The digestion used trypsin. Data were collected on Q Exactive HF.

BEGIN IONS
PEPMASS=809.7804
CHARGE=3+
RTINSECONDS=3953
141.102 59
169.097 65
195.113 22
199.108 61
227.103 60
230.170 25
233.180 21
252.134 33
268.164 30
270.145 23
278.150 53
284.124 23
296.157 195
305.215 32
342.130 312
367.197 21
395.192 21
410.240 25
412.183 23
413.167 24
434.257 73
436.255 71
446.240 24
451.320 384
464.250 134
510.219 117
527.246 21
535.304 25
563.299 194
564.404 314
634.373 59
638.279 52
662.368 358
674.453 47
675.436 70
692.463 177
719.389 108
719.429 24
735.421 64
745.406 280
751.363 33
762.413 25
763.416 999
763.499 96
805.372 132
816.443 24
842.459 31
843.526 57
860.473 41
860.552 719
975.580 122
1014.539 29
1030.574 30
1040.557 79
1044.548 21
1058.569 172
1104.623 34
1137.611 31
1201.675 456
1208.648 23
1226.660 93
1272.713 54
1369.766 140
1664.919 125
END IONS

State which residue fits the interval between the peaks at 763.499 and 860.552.
Observed difference: 97.053. Matching residue: proline (P). Residue mass: 97.053.

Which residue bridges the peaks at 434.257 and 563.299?
Here the gap is 129.042, a match for glutamate (E) with its residue mass of 129.043.

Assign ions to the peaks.
y1 451.320, y2 564.404, y3 692.463, y4 763.499, y5 860.552, y6 975.580, y7 1104.623, y8 1201.675, y9 1272.713, y10 1369.766, y13 1664.919, b1 434.257, b2 563.299, b3 662.368, b4 763.416, b5 860.473, b7 1058.569, b9 1226.660, y3-H2O 674.453, y3-NH3 675.436, y5-NH3 843.526, b4-H2O 745.406, b5-H2O 842.459, b7-H2O 1040.557, b8-H2O 1137.611, b9-H2O 1208.648, a2 535.304, a3 634.373, a4 735.421, a7 1030.574, int PA-CO 141.102, int PA 169.097, int PP 195.113, int TP 199.108, int PE 227.103, int TPA-H2O 252.134, int TPA 270.145, int DPA 284.124, int PED 342.130, int PTPA 367.197, int PAPE 395.192, int PAQL 410.240, int DPAQ 412.183, int APED 413.167, int PPTPA 464.250, int PAPED 510.219, int PEDPAQ 638.279, intact tag 305.215

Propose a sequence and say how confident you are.
(+304.21)-EEVTPPTPAPEDPAQLK(+304.21) (0.99)

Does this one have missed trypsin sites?
No site was missed.